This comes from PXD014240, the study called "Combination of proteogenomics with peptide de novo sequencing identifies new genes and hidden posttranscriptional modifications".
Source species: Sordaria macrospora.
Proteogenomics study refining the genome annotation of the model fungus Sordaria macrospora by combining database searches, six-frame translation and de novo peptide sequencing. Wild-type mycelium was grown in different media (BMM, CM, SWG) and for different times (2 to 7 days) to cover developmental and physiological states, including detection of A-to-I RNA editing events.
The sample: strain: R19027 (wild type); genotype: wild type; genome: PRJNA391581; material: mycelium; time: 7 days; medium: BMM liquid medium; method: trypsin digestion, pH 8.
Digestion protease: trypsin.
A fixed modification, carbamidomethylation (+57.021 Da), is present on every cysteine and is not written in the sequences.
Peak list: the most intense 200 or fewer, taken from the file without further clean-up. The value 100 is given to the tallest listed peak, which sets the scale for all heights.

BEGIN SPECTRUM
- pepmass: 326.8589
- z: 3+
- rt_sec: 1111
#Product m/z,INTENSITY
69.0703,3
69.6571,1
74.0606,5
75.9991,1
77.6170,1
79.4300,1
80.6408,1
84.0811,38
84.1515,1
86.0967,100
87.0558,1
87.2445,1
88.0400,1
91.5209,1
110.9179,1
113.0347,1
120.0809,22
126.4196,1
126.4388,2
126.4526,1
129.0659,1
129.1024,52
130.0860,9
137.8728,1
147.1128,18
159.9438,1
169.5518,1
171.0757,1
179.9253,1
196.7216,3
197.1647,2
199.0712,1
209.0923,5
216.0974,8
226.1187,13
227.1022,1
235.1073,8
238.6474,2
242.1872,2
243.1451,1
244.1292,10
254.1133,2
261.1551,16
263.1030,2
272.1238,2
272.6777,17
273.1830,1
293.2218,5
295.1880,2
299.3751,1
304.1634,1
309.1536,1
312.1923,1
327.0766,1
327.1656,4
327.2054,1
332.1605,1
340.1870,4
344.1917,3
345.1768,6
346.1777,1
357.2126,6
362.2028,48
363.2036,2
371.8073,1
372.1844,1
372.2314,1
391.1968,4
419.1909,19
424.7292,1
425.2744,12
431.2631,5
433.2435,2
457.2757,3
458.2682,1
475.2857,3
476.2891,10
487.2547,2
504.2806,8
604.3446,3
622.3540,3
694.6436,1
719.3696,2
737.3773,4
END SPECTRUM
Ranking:
  IKDFLTNK	99%
PTMs: none; Elemental formula: C45H75N11O13; Calculated mass: 977.5546 Da; Explained intensity: 76%; Backbone bonds with an ion: 7 of 7; Protein's organism: Sordaria macrospora; Measured neutral mass: 977.555 Da
Peak identities:
- imm. L/I, 86.0967
- y1-H2O, 129.1024
- y3, 362.2028
- imm. K-NH3, 84.0811
- imm. F, 120.0809
- y1, 147.1128
- y2, 261.1551
- a4, 476.2891
- y2-NH3, 244.1292
- y1-NH3, 130.0860
- DF-CO internal, 235.1073
- TN internal, 216.0974
- b4, 504.2806
- b3, 357.2126
- y3-NH3, 345.1768
- y1++, 74.0606
- b3-NH3, 340.1870
- y6, 737.3773
- KDF internal, 391.1968
- y4, 475.2857
- y5-H2O, 604.3446
- y4-H2O, 457.2757
- y3-H2O, 344.1917
- y5, 622.3540
- b4-NH3, 487.2547
- DF internal, 263.1030
- y7++, 433.2435
- y6-H2O, 719.3696
- y3 iso1, 363.2036
- b2, 242.1872
- y7-NH3++, 424.7292
- y2-H2O, 243.1451
- imm. N, 87.0558
- imm. D, 88.0400
- y3-NH3 iso1, 346.1777